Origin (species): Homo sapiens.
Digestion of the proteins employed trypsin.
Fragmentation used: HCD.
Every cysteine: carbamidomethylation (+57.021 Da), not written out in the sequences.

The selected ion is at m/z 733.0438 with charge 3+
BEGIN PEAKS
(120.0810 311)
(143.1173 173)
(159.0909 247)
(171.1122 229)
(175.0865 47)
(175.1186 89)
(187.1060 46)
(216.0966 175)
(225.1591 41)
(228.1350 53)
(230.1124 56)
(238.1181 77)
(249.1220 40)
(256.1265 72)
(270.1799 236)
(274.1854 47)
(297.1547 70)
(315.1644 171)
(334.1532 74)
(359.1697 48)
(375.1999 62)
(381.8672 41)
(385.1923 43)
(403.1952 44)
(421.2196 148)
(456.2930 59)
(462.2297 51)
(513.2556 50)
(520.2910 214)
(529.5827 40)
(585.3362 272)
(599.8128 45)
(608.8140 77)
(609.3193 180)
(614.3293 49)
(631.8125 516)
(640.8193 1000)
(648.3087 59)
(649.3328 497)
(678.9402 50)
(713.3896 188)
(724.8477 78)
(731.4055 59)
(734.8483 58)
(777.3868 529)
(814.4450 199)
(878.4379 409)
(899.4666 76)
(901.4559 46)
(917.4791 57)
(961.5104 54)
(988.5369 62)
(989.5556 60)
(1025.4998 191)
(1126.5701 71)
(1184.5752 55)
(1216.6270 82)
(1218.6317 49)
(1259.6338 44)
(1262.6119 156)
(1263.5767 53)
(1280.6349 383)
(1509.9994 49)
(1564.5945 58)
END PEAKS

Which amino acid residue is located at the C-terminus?
R, arginine.

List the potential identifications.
{"GLVSQVFWPGTFTQEVM(+15.99)VR": 0.99}

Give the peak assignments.
y11 2+: 640.8193
y6: 777.3868
y11-H2O 2+: 631.8125
y5: 649.3328
y7: 878.4379
y11: 1280.6349
Imm-F: 120.0810
y5-CH4SO: 585.3362
Imm-W: 159.0909
b3: 270.1799
b2: 171.1122
y4: 520.2910
y8: 1025.4998
b7-H2O: 713.3896
int(SQ): 216.0966
a2: 143.1173
int(VSQ): 315.1644
y11-H2O: 1262.6119
y3: 421.2196
y1: 175.1186
y11-CH4SO: 1216.6270
y12-H2O 2+: 724.8477
int(PGT-H2O): 238.1181
y11-CH4SO 2+: 608.8140
b8-H2O: 899.4666
int(FW): 334.1532
int(PGT): 256.1265
y9: 1126.5701
int(VSQ-H2O): 297.1547
int(QVF): 375.1999
y4-CH4SO: 456.2930
b7: 731.4055
b8: 917.4791
int(TQ): 230.1124
y8-CH4SO: 961.5104
int(QV): 228.1350
int(SQVF): 462.2297
y8 2+: 513.2556
y2: 274.1854
int(VS): 187.1060
int(PGTF): 403.1952
int(TF): 249.1220

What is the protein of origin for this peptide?
Chromodomain Y-like protein (CDYL, Q9Y232), residues 518 to 536.